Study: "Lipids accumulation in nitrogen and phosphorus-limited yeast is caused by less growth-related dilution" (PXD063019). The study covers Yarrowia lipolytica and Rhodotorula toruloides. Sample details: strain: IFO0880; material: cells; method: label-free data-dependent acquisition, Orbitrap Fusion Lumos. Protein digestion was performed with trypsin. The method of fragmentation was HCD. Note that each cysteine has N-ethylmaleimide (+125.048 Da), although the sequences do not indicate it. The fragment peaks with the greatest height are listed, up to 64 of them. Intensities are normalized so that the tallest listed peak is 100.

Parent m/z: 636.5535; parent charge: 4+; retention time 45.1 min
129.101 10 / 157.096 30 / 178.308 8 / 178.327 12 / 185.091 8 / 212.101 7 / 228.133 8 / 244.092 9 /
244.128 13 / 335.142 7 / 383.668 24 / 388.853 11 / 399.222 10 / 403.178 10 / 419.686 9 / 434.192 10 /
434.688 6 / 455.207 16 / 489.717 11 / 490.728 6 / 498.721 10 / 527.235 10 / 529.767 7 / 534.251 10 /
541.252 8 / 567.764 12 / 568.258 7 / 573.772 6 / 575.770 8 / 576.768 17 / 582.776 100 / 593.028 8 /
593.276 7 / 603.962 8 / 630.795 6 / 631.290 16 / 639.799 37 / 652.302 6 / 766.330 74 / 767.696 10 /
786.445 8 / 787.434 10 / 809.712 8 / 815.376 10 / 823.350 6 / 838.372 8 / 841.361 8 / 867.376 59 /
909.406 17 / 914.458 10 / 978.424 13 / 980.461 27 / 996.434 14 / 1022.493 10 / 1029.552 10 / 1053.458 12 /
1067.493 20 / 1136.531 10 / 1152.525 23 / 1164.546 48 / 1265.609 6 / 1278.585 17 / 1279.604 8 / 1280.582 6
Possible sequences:
1) VGSPERPDENAINPSITPHECR | almost certain
Mods: only the fixed ones | Elemental formula: C106H167N33O38S | Cleavages seen: 13 of 21 | Observed mass: 2542.185 Da | Order not shown by the fragments: P4-N10, H19-E20, C21-R22
Marked peaks: a2 at 129.101, b2 at 157.096, internal SP at 185.091, internal NP at 212.101, internal IN at 228.133, internal EN at 244.092, b3 at 244.128, y4^2 at 335.142, y5^2 at 383.668, y9^3 at 388.853, internal PSIT at 399.222, y2 at 403.178, y6^2 at 434.192, y8^2 at 534.251, b10^2 at 541.252, b11-18^2 at 567.764, b11-17^2 at 568.258, y9-18^2 at 573.772, y19^4 at 575.770, b11^2 at 576.768, y9^2 at 582.776, y10-18^2 at 630.795, y10-17^2 at 631.290, y10^2 at 639.799, y5 at 766.330, y21^3 at 815.376, y6 at 867.376, y7 at 980.461, y8 at 1067.493, b11 at 1152.525, y9 at 1164.546, b12 at 1265.609, y10 at 1278.585